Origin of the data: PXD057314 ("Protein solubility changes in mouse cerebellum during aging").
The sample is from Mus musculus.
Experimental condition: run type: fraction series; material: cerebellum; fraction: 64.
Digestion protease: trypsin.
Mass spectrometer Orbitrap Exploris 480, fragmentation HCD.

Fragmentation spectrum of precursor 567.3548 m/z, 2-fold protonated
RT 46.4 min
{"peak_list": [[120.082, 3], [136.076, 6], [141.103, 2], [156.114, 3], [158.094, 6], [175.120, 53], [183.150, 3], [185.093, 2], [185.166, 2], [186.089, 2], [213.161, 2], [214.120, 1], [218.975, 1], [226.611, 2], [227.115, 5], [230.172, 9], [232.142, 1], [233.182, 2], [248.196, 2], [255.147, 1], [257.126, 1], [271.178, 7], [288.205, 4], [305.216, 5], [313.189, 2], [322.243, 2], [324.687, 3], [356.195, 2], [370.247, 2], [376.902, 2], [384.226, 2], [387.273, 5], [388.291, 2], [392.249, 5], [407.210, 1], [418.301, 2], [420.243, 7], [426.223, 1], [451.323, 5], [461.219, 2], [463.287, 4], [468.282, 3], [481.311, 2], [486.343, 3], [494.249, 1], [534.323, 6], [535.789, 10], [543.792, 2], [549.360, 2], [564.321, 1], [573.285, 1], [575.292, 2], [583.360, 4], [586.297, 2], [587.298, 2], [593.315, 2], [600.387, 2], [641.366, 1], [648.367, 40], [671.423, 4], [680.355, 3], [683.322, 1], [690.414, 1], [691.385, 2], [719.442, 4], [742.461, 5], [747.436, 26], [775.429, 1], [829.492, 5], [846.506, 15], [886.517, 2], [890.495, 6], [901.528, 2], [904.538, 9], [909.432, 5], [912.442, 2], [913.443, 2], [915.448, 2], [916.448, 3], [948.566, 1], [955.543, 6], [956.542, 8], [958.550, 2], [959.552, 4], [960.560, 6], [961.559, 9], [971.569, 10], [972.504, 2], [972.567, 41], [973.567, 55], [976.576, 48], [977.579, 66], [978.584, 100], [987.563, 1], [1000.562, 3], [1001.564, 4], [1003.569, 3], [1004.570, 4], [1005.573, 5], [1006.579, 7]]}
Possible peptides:
1. [TMTpro]-SAANVVIR 0.99
Mods: a TMTpro tag on the N-terminus | Elemental formula: C43[13C]7H89N13[15N]2O14 | Calculated monoisotopic mass: 1132.6889 Da | Precursor error: +5.4 ppm | Share of listed intensity explained: 28% | From protein: E3 ubiquitin-protein ligase TM129 (Tmem129, Q8K304) | Position in protein: 246-253 | Stretches of unproven order: none
Explained peaks: 158.094 is y1-NH3, 175.120 is y1, 257.126 is AAN internal, 271.178 is y2-NH3, 288.205 is y2, 305.216 is tag ion, 313.189 is NVV internal, 356.195 is AANV internal, 370.247 is y3-NH3, 384.226 is ANVV internal, 387.273 is y3, 392.249 is b1, 463.287 is b2, 486.343 is y4, 534.323 is b3, 583.360 is y5-NH3, 600.387 is y5, 648.367 is b4, 671.423 is y6, 719.442 is a5, 742.461 is y7, 747.436 is b5, 846.506 is b6